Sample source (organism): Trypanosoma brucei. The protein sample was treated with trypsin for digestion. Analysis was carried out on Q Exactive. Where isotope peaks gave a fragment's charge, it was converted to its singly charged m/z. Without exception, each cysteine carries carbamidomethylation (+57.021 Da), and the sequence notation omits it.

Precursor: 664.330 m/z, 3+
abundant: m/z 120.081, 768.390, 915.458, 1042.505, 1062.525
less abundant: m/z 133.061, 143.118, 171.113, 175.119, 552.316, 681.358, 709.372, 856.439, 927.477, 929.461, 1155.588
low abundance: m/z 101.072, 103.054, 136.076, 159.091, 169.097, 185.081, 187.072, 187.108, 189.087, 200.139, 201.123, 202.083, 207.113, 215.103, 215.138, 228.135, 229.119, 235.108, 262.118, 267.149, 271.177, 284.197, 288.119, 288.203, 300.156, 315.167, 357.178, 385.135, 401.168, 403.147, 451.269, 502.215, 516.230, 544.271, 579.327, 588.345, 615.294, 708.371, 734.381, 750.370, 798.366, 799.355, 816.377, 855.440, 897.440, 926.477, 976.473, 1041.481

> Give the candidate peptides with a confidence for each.
VDADTLSNLFFSETYLR
Conf.: 0.99

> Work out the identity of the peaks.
[(120.08, "imm(F)"), (915.46, "y7"), (768.39, "y6"), (1062.53, "y8"), (552.32, "y4"), (175.12, "y1"), (681.36, "y5"), (929.46, "b9"), (451.27, "y3"), (215.10, "b2"), (816.38, "b8"), (897.44, "y7-H2O"), (798.37, "b8-H2O"), (288.20, "y2"), (202.08, "SN internal"), (136.08, "imm(Y)"), (315.17, "LSN internal"), (187.07, "DA internal"), (271.18, "y2-NH3"), (187.11, "a2"), (502.22, "b5"), (799.36, "b8-NH3"), (235.11, "FS internal"), (215.14, "TL internal"), (201.12, "LS internal"), (615.29, "b6"), (403.15, "DADT internal"), (207.11, "FS-CO internal"), (401.17, "b4"), (200.14, "NL-CO internal"), (228.14, "NL internal"), (288.12, "ADT internal")]

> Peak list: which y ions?
y1, y2, y3, y4, y5, y6, y7 and y8.

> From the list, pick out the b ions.
b2, b4, b5, b6, b8 and b9.

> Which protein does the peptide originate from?
adenylate cyclase (Tb07.2F2.270, Q57VK5), residues 753 to 769 (shared; other genes: 4).

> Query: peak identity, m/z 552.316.
m/z 552.316 corresponds to y4, i.e. the last 4 residues (TYLR), charge 1+.